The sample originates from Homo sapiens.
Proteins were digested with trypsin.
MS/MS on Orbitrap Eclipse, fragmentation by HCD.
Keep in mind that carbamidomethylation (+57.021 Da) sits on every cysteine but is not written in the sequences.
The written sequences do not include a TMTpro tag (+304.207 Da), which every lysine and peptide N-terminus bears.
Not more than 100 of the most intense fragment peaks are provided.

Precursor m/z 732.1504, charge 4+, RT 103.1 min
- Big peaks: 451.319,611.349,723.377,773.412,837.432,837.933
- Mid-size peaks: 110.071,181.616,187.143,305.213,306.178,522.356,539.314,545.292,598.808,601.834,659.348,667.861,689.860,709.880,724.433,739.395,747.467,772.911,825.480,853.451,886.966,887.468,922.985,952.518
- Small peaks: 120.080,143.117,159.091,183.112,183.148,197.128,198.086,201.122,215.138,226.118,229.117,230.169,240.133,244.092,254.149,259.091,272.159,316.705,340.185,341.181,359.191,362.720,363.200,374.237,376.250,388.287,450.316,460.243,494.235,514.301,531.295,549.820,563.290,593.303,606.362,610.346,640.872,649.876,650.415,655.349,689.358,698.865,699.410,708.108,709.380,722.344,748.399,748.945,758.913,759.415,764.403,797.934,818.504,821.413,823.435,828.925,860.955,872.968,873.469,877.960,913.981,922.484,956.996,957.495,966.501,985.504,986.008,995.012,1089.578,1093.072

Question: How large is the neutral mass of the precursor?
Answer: The value is 2924.572 Da, the product of (m/z − 1.00728) and 4.

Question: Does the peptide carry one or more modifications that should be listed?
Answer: No modifications to list.

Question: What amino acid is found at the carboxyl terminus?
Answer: K, that is, lysine.

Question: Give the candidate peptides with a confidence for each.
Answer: AYWQVHLDQVEVASGLTLCK (high)

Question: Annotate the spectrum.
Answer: [(110.071, "imm(H)"), (159.091, "imm(W)"), (187.143, "internal-LT-CO"), (197.128, "internal-LT-H2O"), (201.122, "internal-LD-CO"), (215.138, "internal-LT"), (229.117, "internal-LD"), (244.092, "internal-DQ"), (254.149, "internal-GLT-H2O"), (272.159, "internal-GLT"), (305.213, "whole tag"), (306.178, "y2²⁺"), (359.191, "internal-SGLT"), (362.720, "y3²⁺"), (376.250, "b1"), (451.319, "y1"), (494.235, "internal-HLDQ"), (539.314, "b2"), (545.292, "b6²⁺"), (601.834, "b7²⁺"), (611.349, "y2"), (659.348, "b8²⁺"), (723.377, "b9²⁺"), (724.433, "y3"), (764.403, "b10-NH3²⁺"), (772.911, "b10²⁺"), (773.412, "b10²⁺ isotope"), (825.480, "y4"), (828.925, "b11-NH3²⁺"), (837.432, "b11²⁺"), (837.933, "b11²⁺ isotope"), (853.451, "b4"), (877.960, "b12-H2O²⁺"), (886.966, "b12²⁺"), (887.468, "b12²⁺ isotope"), (922.484, "b13²⁺"), (922.985, "b13²⁺ isotope"), (952.518, "b5"), (956.996, "b14-H2O²⁺"), (957.495, "b14-NH3²⁺"), (985.504, "b15-H2O²⁺"), (1089.578, "b6"), (1093.072, "b17-NH3²⁺")]

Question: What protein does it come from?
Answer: Cathepsin D (CTSD, P07339), residues 268 to 287.

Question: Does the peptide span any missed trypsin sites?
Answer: Zero.